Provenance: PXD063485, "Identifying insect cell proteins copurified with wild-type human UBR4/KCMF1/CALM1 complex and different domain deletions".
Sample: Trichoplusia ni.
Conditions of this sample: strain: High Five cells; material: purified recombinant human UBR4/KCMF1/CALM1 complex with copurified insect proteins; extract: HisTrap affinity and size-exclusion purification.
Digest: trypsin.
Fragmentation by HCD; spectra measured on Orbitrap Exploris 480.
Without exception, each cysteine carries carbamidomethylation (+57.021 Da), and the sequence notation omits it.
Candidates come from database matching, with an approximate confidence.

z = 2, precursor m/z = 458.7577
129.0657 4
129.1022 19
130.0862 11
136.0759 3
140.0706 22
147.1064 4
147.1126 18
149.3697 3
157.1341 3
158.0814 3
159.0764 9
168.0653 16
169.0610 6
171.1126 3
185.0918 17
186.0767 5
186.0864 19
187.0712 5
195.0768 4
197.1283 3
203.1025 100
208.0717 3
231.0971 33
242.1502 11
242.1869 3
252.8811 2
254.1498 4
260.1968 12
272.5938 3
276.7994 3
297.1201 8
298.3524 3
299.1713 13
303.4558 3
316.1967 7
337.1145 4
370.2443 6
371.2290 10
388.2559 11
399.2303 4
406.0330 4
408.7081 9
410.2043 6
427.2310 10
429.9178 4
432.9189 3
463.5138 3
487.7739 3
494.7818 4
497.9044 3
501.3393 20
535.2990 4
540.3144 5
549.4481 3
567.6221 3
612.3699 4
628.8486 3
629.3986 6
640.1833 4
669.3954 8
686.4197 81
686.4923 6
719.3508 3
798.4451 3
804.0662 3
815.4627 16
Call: TEGQLQLK (very strong, 99%)
Modified residues: none
Error: -1.9 ppm
Bond coverage: 7 of 7
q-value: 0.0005
Protein's organism: Trichoplusia ni
Observed mass: 915.501 Da
Fragment assignments: 203.1025 a2, 686.4197 y6, 231.0971 b2, 501.3393 y4, 186.0864 GQ internal, 129.1022 y1-H2O, 147.1126 y1, 815.4627 y7, 299.1713 GQL internal, 260.1968 y2, 242.1502 QL internal, 130.0862 y1-NH3, 388.2559 y3, 371.2290 y3-NH3, 427.2310 GQLQ internal, 159.0764 EG-CO internal, 669.3954 y6-NH3, 629.3986 y5, 370.2443 y3-H2O, 169.0610 EG-H2O internal, 187.0712 EG internal, 612.3699 y5-NH3, 399.2303 y7-H2O++, 242.1869 y2-H2O